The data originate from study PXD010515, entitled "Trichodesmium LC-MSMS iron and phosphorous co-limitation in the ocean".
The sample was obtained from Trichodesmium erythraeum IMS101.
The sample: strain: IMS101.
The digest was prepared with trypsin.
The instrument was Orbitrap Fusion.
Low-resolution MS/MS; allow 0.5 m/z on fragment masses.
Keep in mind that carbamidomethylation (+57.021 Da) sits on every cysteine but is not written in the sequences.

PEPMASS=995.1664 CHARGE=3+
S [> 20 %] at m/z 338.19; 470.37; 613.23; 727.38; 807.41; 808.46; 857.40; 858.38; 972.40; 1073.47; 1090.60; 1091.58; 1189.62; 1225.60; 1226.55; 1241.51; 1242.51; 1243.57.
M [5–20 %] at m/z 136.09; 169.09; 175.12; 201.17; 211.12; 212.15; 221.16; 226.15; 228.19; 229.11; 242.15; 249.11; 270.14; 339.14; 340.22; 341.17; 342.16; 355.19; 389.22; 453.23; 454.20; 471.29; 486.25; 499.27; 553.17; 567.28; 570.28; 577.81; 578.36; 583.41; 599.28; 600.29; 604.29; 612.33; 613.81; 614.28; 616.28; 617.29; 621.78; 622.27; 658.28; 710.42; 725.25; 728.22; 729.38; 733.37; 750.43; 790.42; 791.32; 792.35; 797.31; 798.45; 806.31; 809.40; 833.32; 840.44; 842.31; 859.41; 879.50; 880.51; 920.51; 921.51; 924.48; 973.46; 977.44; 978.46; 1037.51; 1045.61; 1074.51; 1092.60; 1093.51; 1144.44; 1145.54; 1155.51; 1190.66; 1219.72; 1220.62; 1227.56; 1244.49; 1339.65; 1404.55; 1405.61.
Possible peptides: {"TFTFDKPIFGALLQYPATN(+0.98)GAIYDYR": "highly likely, 95%"}
Explained intensity: 35%
Bond coverage: 15 of 25
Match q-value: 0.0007
Protein's organism: Trichodesmium erythraeum
Neutral mass: 2982.477 Da
Order taken from the database: T1-F2, T3-D5, K6-G10, L12-Q14, G20-A21
Labelled peaks: y1 175.12, y2 338.19, y3 453.23, y4 616.28, y5 729.38, y7 857.40, y8 972.40, y9 1073.47, y10 1144.44, y11 1241.51, y12 1404.55, b2 249.11, b5 612.33, b10^2 577.81, b11 1225.60, b14^2 790.42, b16^2 920.51, Y immonium 136.09, y7 13C 858.38, y8 13C 973.46, y9 13C 1074.51, b11 13C 1226.55, y11 13C 1242.51, y12 13C 1405.61